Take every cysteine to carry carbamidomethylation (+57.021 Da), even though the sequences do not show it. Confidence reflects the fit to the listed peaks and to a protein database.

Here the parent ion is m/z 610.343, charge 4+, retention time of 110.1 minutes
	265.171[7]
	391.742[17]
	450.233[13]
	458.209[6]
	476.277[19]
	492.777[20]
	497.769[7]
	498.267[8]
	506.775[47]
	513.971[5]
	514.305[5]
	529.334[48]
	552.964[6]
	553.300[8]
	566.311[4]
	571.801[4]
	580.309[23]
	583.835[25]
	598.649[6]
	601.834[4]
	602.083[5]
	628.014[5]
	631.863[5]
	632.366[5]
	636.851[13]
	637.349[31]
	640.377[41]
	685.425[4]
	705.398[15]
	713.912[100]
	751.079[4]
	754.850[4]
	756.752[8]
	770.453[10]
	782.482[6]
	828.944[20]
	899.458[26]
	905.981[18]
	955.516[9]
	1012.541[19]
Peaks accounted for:
- y5, 529.334
- y5²⁺, 265.171
- y7, 685.425
- y8, 782.482
- y8²⁺, 391.742
- y11²⁺, 583.835
- y12²⁺, 640.377
- y13²⁺, 713.912
- y13³⁺, 476.277
- y14²⁺, 770.453
- y14³⁺, 513.971
- y20³⁺, 756.752
- b8, 899.458
- b8²⁺, 450.233
- b9, 1012.541
- b9²⁺, 506.775
- b10²⁺, 580.309
- b11²⁺, 636.851
- b14²⁺, 828.944
- b14³⁺, 552.964
- b16²⁺, 905.981
- b17²⁺, 955.516
- b17³⁺, 637.349
- y12-NH3²⁺, 631.863
- y13-NH3²⁺, 705.398
- b9-H2O²⁺, 497.769
- b10-NH3²⁺, 571.801
- b9-H2O²⁺ M+1, 498.267
- y14³⁺ M+1, 514.305
- b14³⁺ M+1, 553.300
- y12-NH3²⁺ M+1, 632.366
Match: GITRLDDQIFLNRNPGVPSVVK [high, 90%]
Modified residues: none; Chemical formula: C108H180N32O32; Theoretical neutral mass: 2437.3441 Da; Matched intensity: 91%; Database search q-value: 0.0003; Protein match: Regulatory-associated protein of mTOR (Rptor, Q8K4Q0); Position in protein: 1009-1030; Protein's organism: Mus musculus; Measured neutral mass: 2437.343 Da; Stretches of unproven order: G1-I2, T3-Q8, N12-N14, P18-K22

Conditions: The material is from Mus musculus. Conditions of this sample: run type: fraction series; strain: C57BL/6; material: hippocampus; extract: synaptosome fraction; treatment: DSSO cross-linking; fraction: SCX fraction 17. Digestion was done with trypsin. Mass spectrometer: LTQ Orbitrap Elite. Fragmentation method: CID.